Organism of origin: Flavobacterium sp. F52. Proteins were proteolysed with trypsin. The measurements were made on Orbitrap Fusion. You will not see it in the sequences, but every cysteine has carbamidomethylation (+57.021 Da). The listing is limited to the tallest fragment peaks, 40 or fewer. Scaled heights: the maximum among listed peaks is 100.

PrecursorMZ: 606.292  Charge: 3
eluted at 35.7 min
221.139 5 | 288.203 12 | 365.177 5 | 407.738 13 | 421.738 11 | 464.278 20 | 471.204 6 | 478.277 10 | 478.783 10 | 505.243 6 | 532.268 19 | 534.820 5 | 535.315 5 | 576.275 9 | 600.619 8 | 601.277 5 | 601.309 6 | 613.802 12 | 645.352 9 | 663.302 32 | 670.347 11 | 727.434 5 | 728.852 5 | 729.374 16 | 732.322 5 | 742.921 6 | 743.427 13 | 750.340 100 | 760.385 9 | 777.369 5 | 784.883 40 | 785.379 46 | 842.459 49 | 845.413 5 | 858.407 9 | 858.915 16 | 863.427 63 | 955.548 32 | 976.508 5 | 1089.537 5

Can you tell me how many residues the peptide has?
Its length is 15 residues.

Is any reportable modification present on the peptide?
The answer is no.

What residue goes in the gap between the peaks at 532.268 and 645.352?
The separation is 113.084, consistent with leucine or isoleucine (L/I) at residue mass 113.084.

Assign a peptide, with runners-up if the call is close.
TFNDIHESLDIEDLR
Estimated probability: 99%

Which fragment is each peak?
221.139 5 [?] | 288.203 12 [y2] | 365.177 5 [?] | 407.738 13 [?] | 421.738 11 [?] | 464.278 20 [?] | 471.204 6 [?] | 478.277 10 [?] | 478.783 10 [?] | 505.243 6 [?] | 532.268 19 [y4] | 534.820 5 [?] | 535.315 5 [?] | 576.275 9 [?] | 600.619 8 [precursor-17^3] | 601.277 5 [?] | 601.309 6 [?] | 613.802 12 [y10^2] | 645.352 9 [y5] | 663.302 32 [?] | 670.347 11 [y11^2] | 727.434 5 [?] | 728.852 5 [?] | 729.374 16 [?] | 732.322 5 [?] | 742.921 6 [?] | 743.427 13 [?] | 750.340 100 [?] | 760.385 9 [y6] | 777.369 5 [?] | 784.883 40 [y13^2] | 785.379 46 [y13^2 isotope] | 842.459 49 [?] | 845.413 5 [?] | 858.407 9 [y14^2] | 858.915 16 [y14^2 isotope] | 863.427 63 [?] | 955.548 32 [?] | 976.508 5 [?] | 1089.537 5 [y9]

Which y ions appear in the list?
y2, y4, y5, y6, y9, y10, y11, y13 and y14.

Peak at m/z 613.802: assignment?
mz=613.802; ion=y10^2; description=the last 10 residues (HESLDIEDLR), charge 2+

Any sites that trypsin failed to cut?
Zero missed sites.